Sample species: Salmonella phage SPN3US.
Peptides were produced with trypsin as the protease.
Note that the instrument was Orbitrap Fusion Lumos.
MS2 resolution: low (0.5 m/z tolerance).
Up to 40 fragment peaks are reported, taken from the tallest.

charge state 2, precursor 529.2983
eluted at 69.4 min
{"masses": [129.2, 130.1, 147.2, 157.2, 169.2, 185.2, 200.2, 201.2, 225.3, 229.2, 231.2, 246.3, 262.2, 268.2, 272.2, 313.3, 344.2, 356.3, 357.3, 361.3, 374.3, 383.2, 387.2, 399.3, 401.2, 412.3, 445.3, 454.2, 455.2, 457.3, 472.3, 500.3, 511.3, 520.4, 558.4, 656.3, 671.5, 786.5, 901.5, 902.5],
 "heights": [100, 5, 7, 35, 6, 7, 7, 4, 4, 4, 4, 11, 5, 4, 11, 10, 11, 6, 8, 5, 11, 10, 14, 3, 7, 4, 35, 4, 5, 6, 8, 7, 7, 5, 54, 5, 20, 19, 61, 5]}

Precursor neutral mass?
M = (m/z − 1.00728) × 2 = 1056.582 Da.

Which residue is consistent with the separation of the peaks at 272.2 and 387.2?
A difference of 115.0 is observed; it matches aspartate (D), residue mass 115.0.

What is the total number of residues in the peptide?
Peptide length = 10 residues.

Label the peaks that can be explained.
129.2 is a2; 147.2 is y1; 157.2 is b2; 229.2 is y2-NH3; 246.3 is y2; 272.2 is b3; 356.3 is y3-H2O; 357.3 is y3-NH3; 374.3 is y3; 387.2 is b4; 445.3 is y4; 472.3 is a5; 500.3 is b5; 520.4 is p-H2O++; 558.4 is y5; 671.5 is y6; 786.5 is y7; 901.5 is y8; 902.5 is y8 isotope

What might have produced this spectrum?
GVDDILAQVK, probability 99%

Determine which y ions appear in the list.
y1, y2, y3, y4, y5, y6, y7 and y8.

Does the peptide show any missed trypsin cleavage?
There are none.